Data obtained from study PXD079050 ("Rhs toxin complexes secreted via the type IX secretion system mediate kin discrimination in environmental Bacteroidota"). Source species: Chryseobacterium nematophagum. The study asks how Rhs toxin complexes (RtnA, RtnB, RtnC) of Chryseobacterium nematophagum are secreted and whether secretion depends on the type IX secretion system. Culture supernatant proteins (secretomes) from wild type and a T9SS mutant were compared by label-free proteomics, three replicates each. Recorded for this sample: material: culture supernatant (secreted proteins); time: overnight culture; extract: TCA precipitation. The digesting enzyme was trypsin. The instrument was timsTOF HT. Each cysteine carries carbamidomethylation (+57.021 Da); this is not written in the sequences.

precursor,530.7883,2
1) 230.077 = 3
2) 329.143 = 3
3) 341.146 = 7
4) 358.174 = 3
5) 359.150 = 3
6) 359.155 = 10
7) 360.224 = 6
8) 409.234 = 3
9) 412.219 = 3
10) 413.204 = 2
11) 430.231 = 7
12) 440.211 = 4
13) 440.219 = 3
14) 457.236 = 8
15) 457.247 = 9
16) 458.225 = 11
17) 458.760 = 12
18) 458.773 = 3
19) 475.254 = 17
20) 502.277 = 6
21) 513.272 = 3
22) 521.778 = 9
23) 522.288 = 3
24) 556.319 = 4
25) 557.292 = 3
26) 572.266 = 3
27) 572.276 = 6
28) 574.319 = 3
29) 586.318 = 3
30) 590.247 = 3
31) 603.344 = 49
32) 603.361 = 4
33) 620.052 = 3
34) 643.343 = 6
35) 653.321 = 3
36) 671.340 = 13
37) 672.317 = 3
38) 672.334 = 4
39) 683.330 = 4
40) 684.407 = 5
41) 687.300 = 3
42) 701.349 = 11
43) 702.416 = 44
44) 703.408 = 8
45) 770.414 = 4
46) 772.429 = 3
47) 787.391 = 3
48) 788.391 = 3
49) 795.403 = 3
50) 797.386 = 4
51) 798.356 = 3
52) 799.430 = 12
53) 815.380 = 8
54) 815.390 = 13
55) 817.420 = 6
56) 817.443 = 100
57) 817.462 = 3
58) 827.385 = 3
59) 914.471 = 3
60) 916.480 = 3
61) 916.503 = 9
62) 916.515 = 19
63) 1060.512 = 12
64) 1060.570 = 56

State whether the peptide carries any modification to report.
No, there is none to report.

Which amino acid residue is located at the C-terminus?
Lysine, i.e. K.

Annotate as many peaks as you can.
y(3)+ +NVK (360.22) | y(4)+ +D (475.25) | y(5)+ +K (603.34) | y(6)+ +V (702.42) | y(7)+ +D (817.44) | y(8)+ +V (916.52) | y(8)++ (458.76) | y(9)++ +S (502.28) | b(4)+ (359.16) | b(5)+ +V (458.23) | b(6)+ +K (586.32) | b(7)+ +D (701.35) | b(8)+ +N (815.39) | b(9)+ +V (914.47) | y(4)-H2O+ (457.24) | y(6)-H2O+ (684.41) | y(7)-H2O+ (799.43) | b(4)-H2O+ (341.15) | b(5)-H2O+ (440.21) | b(7)-H2O+ (683.33) | b(8)-H2O+ (797.39) | b(8)-NH3+ (798.36) | a(5)+ (430.23) | a(8)+ (787.39) | precursor-H2O++ (521.78) | precursor+ (1060.57) | int DN (230.08) | int DNV (329.14) | int KDN (358.17)

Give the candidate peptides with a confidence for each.
GSVDVKDNVK, probability 99%

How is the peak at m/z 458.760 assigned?
The peak at m/z 458.760 belongs to y(8)++, i.e. the last 8 residues (VDVKDNVK), charge 2+.

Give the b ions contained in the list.
b4, b5, b6, b7, b8 and b9.

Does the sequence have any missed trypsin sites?
1, on the C-terminal side of K6.

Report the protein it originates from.
PorT family protein (D1632_11095, A0A3M7LBI4), residues 133 to 142 (other genes whose proteins hold it: 1).